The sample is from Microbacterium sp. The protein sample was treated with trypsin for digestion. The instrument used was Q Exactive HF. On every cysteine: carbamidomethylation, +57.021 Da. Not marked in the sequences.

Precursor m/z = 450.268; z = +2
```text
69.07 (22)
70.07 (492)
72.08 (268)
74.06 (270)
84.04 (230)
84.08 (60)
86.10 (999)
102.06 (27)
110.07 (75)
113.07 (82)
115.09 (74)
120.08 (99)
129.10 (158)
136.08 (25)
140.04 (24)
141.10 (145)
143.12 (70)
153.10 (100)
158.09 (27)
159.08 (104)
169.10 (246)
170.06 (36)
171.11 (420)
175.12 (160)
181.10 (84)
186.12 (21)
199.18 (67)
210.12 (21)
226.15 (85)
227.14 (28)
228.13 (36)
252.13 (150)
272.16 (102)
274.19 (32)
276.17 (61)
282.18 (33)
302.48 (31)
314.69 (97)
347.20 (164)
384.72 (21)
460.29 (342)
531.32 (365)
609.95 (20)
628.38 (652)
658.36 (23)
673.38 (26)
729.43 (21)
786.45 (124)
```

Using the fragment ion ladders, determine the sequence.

The precursor appears at m/z 450.268 with charge 2+; its neutral mass is 898.521 Da.

The y series is read from the C-terminus and starts from water plus a proton (19.018):
y1 175.12: +156.10 = R
y2 276.17: +101.05 = T
y3 347.20: +71.03 = A
y4 460.29: +113.09 = L/I
y5 531.32: +71.03 = A
y6 628.38: +97.06 = P
y7 729.43: +101.05 = T
y8 786.45: +57.02 = G
MH+ exceeds the last y ion by 113.08, corresponding to L/I

b series, N-terminal residue first, counted from a proton (1.007):
b2 171.11: +170.10 = tentatively A + V, or G + L/I, order unknown
b3 272.16: +101.05 = T

Result: IGTPALATR, 898.524 Da (calculated). Note that the steps do not separate L from I.

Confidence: 99%
Ions assigned:
70.07,imm P
74.06,imm T
86.10,imm L/I
141.10,PA-CO internal
143.12,a2
153.10,b2-H2O
158.09,y1-NH3
159.08,GT internal
169.10,PA internal
171.11,b2
175.12,y1
272.16,b3
276.17,y2
282.18,PAL internal
314.69,y6++
347.20,y3
460.29,y4
531.32,y5
628.38,y6
729.43,y7
786.45,y8